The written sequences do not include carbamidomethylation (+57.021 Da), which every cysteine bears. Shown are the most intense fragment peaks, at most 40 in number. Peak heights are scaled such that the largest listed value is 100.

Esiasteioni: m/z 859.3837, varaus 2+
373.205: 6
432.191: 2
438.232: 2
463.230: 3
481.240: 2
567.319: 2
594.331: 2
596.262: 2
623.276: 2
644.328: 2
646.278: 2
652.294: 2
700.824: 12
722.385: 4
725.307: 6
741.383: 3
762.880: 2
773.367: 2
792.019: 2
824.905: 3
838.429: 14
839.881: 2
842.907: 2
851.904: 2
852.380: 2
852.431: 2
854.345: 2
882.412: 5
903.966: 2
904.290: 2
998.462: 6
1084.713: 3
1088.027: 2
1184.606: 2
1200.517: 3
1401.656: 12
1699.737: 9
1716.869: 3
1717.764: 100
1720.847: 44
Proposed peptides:
  TSEPHAQLEENFCR (confidence 90%)
Formula: C71H108N22O26S
Monoisotopic mass: 1716.7526 Da
Precursor error: +0.2 ppm
Matched intensity: 45%
From protein: Hepatocyte growth factor-like protein (MST1, P26927)
Location: 407-420
Cleavage: one end was not made by the enzyme
Residues whose order the peaks leave open: T1-E3, H5-A6, Q7-L8, N11-R14
Fragment matches: 596.262 = y4; 725.307 = y5; 854.345 = y6; 652.294 = y10²⁺; 700.824 = y11²⁺; 623.276 = b6; 1717.764 = p

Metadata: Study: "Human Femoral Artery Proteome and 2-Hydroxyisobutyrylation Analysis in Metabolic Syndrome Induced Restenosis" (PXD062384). The sample comes from Homo sapiens. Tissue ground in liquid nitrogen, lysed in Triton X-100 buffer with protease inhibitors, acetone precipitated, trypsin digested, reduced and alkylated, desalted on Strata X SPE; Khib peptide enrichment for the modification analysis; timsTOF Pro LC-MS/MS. The enzyme used for digestion was trypsin. Spectrometer: timsTOF Pro. Multiply charged fragments may be listed at their singly charged m/z, since the data were charge-deconvoluted.